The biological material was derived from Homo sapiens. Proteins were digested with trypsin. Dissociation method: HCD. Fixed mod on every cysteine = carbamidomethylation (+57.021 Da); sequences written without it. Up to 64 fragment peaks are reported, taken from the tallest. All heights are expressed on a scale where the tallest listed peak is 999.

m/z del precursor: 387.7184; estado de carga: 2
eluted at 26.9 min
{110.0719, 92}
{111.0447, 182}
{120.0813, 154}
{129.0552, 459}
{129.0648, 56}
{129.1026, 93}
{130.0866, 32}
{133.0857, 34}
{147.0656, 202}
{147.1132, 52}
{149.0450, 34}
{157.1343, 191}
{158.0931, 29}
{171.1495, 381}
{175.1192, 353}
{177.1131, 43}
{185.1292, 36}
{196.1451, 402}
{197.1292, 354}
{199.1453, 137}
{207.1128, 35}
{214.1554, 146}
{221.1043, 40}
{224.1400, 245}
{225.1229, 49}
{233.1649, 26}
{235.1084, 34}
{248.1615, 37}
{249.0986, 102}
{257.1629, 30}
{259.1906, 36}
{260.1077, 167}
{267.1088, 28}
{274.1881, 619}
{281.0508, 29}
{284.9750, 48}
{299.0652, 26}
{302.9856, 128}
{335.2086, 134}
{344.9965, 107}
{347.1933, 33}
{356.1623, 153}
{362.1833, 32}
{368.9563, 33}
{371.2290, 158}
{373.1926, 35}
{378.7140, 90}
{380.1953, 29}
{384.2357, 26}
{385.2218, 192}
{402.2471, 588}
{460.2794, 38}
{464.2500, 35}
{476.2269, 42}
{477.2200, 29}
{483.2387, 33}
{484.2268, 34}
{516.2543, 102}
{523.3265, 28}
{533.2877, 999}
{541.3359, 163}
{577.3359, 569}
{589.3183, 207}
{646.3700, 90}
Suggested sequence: QLMQVR (confidence 0.99)
Error: +0.6 ppm | Intensity explained: 43% | Bond coverage: 5 of 5 | From protein: Structure-specific endonuclease subunit MUS81 (MUS81, Q96NY9)
Peak labels: y4 at 533.2877; y2 at 274.1881; y3 at 402.2471; y1 at 175.1192; b2-H2O at 224.1400; y3-NH3 at 385.2218; int(MQ) at 260.1077; b3-NH3 at 356.1623; a2 at 214.1554; precursor-H2O 2+ at 378.7140; y5 at 646.3700; b2-NH3 at 225.1229; b3 at 373.1926; b4-NH3 at 484.2268; b4-H2O at 483.2387; y2-NH3 at 257.1629; y1-NH3 at 158.0931; y3-H2O at 384.2357